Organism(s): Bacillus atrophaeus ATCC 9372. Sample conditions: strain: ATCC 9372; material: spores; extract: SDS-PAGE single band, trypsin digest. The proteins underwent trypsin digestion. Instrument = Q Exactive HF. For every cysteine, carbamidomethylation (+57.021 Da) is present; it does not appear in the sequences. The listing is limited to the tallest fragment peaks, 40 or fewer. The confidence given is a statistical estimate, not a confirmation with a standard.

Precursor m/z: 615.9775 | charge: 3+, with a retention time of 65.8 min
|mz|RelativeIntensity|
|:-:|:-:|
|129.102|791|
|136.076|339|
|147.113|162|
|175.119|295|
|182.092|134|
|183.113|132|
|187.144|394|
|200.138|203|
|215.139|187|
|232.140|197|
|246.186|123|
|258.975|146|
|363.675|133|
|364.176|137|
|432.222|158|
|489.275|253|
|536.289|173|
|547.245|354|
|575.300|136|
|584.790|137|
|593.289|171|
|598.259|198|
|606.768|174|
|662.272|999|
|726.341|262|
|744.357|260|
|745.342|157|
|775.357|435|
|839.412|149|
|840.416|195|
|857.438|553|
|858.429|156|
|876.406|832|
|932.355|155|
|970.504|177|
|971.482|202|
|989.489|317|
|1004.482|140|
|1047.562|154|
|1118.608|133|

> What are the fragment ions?
  175.119 y1 +R
  432.222 y3 +QE
  547.245 y4 +D
  662.272 y5 +D
  775.357 y6 +L
  876.406 y7 +T
  989.489 y8 +L
  200.138 b2 +KA
  744.357 b7
  857.438 b8 +L
  970.504 b9 +L
  536.289 b10 2+ +T
  971.482 y8-H2O
  183.113 b2-NH3
  726.341 b7-H2O
  363.675 b7-H2O 2+
  839.412 b8-H2O
  840.416 b8-NH3
  187.144 int TL-CO
  215.139 int TL

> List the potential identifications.
* KAAENETLLTLDDQER (0.99)

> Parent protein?
Phenylalanine--tRNA ligase beta subunit (pheT, A0ABM5LZQ7), residues 289 to 304.